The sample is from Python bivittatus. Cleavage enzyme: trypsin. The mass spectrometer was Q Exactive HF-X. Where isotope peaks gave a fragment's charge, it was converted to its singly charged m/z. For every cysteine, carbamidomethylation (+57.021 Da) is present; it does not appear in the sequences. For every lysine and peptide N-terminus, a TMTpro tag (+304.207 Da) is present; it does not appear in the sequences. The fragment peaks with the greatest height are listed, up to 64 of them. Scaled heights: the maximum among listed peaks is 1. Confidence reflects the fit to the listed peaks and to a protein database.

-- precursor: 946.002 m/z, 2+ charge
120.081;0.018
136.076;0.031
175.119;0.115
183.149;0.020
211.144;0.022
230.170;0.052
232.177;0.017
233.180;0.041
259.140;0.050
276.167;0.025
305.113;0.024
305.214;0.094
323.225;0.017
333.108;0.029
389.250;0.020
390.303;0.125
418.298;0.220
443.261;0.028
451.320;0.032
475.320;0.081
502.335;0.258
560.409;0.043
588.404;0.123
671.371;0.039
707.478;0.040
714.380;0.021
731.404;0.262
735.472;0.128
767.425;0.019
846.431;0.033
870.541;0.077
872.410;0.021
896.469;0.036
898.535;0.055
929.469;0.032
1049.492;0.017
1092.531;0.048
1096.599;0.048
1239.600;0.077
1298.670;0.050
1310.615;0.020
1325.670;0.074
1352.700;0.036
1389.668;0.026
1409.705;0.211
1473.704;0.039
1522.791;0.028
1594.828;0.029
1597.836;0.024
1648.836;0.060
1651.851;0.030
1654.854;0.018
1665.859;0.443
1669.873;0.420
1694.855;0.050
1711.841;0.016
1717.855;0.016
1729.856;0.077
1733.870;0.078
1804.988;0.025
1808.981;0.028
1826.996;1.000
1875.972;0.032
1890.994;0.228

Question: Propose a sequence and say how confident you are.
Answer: IGLFYM(ox)DNDLITR - 99%

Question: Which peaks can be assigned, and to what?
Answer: 731.404 [y6+] | 502.335 [y4+] | 1890.994 [p+] | 418.298 [b1+] | 1409.705 [y12-CH4SO+] | 735.472 [b4+] | 390.303 [a1+] | 588.404 [b3+] | 175.119 [y1+] | 305.214 [intact tag] | 475.320 [b2+] | 870.541 [a5+] | 1239.600 [y10-CH4SO+] | 1325.670 [b9-CH4SO+] | 898.535 [b5+] | 259.140 [y2-NH3+] | 1092.531 [y9-CH4SO+] | 1096.599 [b7-CH4SO+] | 560.409 [a3+] | 707.478 [a4+] | 1473.704 [y12+] | 846.431 [y7+] | 929.469 [y8-CH4SO+] | 136.076 [imm Y] | 1389.668 [b9+] | 276.167 [y2+] | 1597.836 [b11-H2O+] | 714.380 [y6-NH3+] | 389.250 [y3+] | 120.081 [imm F]

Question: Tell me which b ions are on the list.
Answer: b1, b2, b3, b4, b5 and b9.